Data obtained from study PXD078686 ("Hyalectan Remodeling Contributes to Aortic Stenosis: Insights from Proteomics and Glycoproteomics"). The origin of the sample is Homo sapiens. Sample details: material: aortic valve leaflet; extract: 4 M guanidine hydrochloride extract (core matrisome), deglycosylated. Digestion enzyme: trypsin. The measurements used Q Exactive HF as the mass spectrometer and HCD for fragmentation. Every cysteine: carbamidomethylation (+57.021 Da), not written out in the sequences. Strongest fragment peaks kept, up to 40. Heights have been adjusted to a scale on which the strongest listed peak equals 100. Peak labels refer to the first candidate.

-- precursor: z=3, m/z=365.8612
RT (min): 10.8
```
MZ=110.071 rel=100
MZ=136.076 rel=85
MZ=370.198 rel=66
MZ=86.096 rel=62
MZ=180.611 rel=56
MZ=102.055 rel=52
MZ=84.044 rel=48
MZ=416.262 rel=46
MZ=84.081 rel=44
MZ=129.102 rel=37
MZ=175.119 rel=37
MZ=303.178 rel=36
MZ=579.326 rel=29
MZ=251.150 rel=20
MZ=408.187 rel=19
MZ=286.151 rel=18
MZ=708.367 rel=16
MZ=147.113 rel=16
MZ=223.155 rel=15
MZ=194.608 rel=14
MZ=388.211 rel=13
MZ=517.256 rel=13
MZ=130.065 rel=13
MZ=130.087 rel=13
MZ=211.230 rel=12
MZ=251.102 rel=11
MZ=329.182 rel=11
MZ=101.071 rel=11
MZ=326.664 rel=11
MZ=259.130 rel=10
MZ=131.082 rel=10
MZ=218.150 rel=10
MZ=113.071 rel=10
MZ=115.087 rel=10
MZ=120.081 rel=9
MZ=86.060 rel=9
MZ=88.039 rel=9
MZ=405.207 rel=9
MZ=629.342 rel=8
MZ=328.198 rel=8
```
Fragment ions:
mz,ion
147.113,y1 +K
708.367,y6
405.207,y7^2 +T
517.256,b5
259.130,b5^2
129.102,y1-H2O
130.087,y1-NH3
131.082,a2
84.044,Imm-E-H2O
84.081,Imm-K-NH3
102.055,Imm-E
120.081,Imm-F
Suggested sequence: TGKTEPSFTK
Confidence in the match: high
Modified residues: none
Formula: C48H78N12O17
Monoisotopic mass: 1094.5608 Da
Precursor error: +0.9 ppm
Share of listed intensity explained: 27%
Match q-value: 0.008
Organism: Homo sapiens
Stretches of unproven order: T1-K3, P6-T9